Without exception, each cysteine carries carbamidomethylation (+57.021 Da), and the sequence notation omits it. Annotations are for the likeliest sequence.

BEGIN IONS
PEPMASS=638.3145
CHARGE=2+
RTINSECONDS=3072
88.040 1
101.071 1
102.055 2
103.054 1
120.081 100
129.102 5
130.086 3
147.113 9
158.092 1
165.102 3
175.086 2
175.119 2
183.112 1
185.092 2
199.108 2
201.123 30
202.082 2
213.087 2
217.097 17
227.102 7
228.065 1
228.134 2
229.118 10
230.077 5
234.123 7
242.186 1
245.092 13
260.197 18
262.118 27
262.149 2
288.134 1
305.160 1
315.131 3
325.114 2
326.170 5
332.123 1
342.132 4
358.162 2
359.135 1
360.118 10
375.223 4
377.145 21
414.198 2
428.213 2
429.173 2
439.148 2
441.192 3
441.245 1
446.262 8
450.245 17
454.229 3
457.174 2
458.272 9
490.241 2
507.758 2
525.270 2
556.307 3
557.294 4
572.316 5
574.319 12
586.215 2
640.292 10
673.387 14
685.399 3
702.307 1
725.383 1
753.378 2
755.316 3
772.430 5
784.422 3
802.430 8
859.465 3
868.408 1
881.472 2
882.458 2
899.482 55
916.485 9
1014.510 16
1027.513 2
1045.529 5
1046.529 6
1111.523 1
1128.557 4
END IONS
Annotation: 120.081: imm F, 899.482: y8, 201.123: int(EV-CO), 262.118: b2, 377.145: b3, 260.197: y2, 450.245: y8++, 1014.510: y9, 673.387: y6, 245.092: b2-NH3, 574.319: y5, 640.292: int(PEVQAD), 229.118: int(EV), 360.118: b3-NH3, 147.113: y1, 802.430: y7, 446.262: y4, 234.123: a2, 227.102: int(PE), 230.077: int(ND), 129.102: y1-H2O, 326.170: int(PEV), 375.223: y3, 557.294: y5-NH3, 342.132: int(DPE), 1128.557: y10, 454.229: int(PEVQ), 556.307: y5-H2O, 130.086: y1-NH3, 315.131: int(QAD), 784.422: y7-H2O, 102.055: imm E, 525.270: int(PEVQA), 202.082: int(ND-CO), 228.134: int(VQ), 428.213: int(EVQA), 185.092: int(DP-CO), 414.198: int(VQAD), 457.174: b4-NH3, 586.215: b5-NH3, 199.108: int(PE-CO), 213.087: int(DP), 507.758: y9++, 881.472: y8-H2O, 882.458: y8-NH3, 88.040: imm D, 359.135: b3-H2O, 702.307: b6, 242.186: y2-H2O, 101.071: imm Q
Call: FNDPEVQADLK
Reliability: 99%
Theoretical neutral mass: 1274.6143 Da
Error: +0.1 ppm
Intensity explained: 82%
Protein match: Cytosolic heat shock protein 70 (GL50803_0088765, A8BCR6)
Precursor neutral mass: 1274.614 Da
Residues the ladder does not order: none

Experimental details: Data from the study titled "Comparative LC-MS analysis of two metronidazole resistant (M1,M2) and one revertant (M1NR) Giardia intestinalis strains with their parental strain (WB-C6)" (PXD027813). The sample derives from Giardia lamblia ATCC 50803. Recorded for this sample: material: trophozoite cells; medium: TYI-S-33; strain: WB-C6; genotype: parental, metronidazole sensitive. Digest: trypsin. Data were collected with HCD fragmentation on Q Exactive Plus.